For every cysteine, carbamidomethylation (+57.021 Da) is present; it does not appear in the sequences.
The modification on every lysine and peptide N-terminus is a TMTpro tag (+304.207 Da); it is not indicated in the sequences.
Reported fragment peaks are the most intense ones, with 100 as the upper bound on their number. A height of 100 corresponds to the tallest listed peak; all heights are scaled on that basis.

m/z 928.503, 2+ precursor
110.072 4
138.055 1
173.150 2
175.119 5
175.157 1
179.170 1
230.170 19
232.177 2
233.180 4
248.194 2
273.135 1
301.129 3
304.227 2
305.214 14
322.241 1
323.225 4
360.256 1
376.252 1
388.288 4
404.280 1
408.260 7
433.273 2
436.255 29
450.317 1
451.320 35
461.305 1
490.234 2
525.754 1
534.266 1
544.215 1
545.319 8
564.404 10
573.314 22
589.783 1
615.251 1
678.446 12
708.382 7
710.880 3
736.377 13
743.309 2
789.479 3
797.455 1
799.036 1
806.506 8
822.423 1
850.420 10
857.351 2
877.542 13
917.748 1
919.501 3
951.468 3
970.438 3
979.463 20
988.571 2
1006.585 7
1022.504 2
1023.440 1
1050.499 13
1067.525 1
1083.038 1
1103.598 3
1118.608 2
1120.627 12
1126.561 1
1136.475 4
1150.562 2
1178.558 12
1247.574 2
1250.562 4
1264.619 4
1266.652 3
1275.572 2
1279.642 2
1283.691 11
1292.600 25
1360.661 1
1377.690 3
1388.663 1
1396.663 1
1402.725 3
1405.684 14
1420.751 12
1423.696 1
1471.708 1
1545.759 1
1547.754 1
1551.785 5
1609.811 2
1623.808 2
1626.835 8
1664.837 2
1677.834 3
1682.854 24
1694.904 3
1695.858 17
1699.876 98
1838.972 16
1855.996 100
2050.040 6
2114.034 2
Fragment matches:
| m/z | ion |
|---|---|
| 110.072 | immonium H |
| 273.135 | internal-HY-CO |
| 301.129 | internal-HY |
| 305.214 | cleaved tag |
| 408.260 | a1+ |
| 436.255 | b1+ |
| 451.320 | y1+ |
| 490.234 | b5++ |
| 525.754 | b6++ |
| 544.215 | internal-HYNE |
| 545.319 | a2+ |
| 564.404 | y2+ |
| 573.314 | b2+ |
| 589.783 | b7++ |
| 678.446 | y3+ |
| 708.382 | a3+ |
| 710.880 | y9++ |
| 736.377 | b3+ |
| 789.479 | y4-NH3+ |
| 806.506 | y4+ |
| 822.423 | a4+ |
| 850.420 | b4+ |
| 877.542 | y5+ |
| 919.501 | precursor-H2O++ |
| 951.468 | a5+ |
| 979.463 | b5+ |
| 988.571 | y6-H2O+ |
| 1006.585 | y6+ |
| 1022.504 | a6+ |
| 1050.499 | b6+ |
| 1103.598 | y7-NH3+ |
| 1120.627 | y7+ |
| 1150.562 | a7+ |
| 1178.558 | b7+ |
| 1275.572 | b8-NH3+ |
| 1283.691 | y8+ |
| 1292.600 | b8+ |
| 1377.690 | a9+ |
| 1388.663 | b9-NH3+ |
| 1405.684 | b9+ |
| 1420.751 | y9+ |
| 1855.996 | precursor+ |
Best match: MHYNEAQNIK, probability 0.99
Monoisotopic mass: 1854.9907 Da | Protein match: Protein phosphatase inhibitor 2 (PPP1R2, A0A9F2RAF8) | Position in protein: 68-77 | Protein's organism: Python bivittatus | Measured neutral mass: 1854.991 Da | Order not shown by the fragments: none

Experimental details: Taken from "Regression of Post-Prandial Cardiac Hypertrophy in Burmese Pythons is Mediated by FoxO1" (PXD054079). The biological source of the sample is Python bivittatus. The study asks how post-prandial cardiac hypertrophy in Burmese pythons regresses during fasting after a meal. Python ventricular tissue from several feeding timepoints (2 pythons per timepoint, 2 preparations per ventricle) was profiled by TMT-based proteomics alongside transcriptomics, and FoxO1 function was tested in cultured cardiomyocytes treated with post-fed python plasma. Peptides were produced with trypsin as the protease. Spectra were acquired on Q Exactive HF-X. Peaks come from MaxQuant's processed lists, in which most multiply charged fragments are given as 1+.